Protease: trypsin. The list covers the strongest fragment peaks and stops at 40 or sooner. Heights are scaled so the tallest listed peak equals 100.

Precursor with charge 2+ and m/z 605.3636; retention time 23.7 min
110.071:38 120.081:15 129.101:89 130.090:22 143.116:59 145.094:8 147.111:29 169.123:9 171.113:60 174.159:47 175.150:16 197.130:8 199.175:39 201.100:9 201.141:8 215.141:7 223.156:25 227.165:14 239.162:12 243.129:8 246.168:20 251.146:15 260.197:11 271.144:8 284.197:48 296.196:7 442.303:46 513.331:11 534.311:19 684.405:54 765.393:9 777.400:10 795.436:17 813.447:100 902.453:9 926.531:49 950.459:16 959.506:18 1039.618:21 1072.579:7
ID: AVLIEGNAPVVK
Confidence: near certain, 99%
Chemical formula: C55H96N14O16
Theoretical neutral mass: 1208.7129 Da
Bond coverage: 6 of 11
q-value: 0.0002
Neutral mass: 1208.713 Da
Residues whose order the peaks leave open: A1-V2, G6-A8, P9-V11
Peak assignments:
| m/z | ion |
|---|---|
| 143.116 | a2 |
| 147.111 | y1 |
| 171.113 | b2 |
| 197.130 | int(PV) |
| 284.197 | b3 |
| 296.196 | int(PVV) |
| 442.303 | y4 |
| 684.405 | y7 |
| 795.436 | y8-H2O |
| 813.447 | y8 |
| 926.531 | y9 |
| 1039.618 | y10 |